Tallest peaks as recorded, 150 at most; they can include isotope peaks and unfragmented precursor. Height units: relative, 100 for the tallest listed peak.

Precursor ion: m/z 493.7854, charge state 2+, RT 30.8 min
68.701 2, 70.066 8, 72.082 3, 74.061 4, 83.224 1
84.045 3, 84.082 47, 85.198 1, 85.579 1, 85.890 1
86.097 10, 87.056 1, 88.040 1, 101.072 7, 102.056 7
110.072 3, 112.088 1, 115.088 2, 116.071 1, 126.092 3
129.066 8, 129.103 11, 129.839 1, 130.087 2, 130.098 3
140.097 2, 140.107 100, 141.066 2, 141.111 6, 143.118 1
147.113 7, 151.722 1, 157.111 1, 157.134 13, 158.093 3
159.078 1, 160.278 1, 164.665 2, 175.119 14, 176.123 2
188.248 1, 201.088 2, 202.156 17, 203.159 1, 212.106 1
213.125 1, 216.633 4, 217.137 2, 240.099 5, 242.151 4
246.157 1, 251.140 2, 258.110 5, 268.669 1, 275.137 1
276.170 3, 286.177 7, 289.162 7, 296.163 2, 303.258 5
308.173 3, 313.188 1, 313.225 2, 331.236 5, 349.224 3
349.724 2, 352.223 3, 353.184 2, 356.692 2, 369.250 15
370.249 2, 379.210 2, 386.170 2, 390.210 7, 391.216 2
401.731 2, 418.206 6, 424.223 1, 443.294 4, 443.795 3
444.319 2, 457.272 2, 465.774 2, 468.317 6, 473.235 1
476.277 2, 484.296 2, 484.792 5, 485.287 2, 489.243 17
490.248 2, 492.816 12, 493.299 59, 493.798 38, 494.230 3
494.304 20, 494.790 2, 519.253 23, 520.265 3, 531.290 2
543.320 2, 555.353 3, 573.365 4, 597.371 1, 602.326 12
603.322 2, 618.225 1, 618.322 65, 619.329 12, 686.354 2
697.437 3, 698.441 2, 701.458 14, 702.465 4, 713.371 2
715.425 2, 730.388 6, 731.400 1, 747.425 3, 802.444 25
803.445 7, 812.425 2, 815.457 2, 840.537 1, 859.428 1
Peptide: K[Propionyl]K[Propionyl]VENTR (high, 90%)
Error: +0.6 ppm
Matched intensity: 27%
Protein match: Calcyclin-binding protein (CACYBP, Q9HB71)
Residues: 156-162
Labelled peaks: 72.082 (imm V), 74.061 (imm T), 84.045 (imm E-H2O), 87.056 (imm N), 102.056 (imm E), 112.088 (imm R-NH3), 157.111 (y1-H2O+), 157.134 (a1+), 158.093 (y1-NH3+), 175.119 (y1+), 176.123 (y1+ iso1), 276.170 (y2+), 352.223 (b2-NH3+), 369.250 (b2+), 390.210 (y3+), 391.216 (y3+ iso1), 468.317 (b3+), 519.253 (y4+), 618.322 (y5+), 619.329 (y5+ iso1), 802.444 (y6+), 803.445 (y6+ iso1)

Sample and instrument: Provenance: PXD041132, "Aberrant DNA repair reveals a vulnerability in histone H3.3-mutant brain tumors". The sample was obtained from Homo sapiens. Sample details: strain: U2OS; material: cells (histone gel bands from total extract). Proteolysis was carried out with trypsin. The fragmentation method was HCD, and the measurements were made on Q Exactive HF.